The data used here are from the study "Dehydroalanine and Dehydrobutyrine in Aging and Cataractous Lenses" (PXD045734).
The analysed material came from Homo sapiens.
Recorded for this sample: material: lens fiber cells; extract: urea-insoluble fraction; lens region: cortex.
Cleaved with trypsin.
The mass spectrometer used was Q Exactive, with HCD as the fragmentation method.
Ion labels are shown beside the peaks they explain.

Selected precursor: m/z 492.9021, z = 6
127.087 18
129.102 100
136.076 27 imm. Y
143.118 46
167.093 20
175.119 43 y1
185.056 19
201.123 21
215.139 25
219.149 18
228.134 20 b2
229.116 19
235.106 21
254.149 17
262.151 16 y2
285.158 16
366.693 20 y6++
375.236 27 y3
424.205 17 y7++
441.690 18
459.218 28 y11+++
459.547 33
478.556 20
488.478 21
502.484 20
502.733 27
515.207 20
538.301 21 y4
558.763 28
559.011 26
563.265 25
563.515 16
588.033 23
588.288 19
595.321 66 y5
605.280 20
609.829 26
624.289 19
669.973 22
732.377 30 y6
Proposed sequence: VQDDFVEIHGK[Carboxymethyl]HNERQDDHGYISR
How sure: 30%
Alternatives: n/a
Neutral mass: 2951.369 Da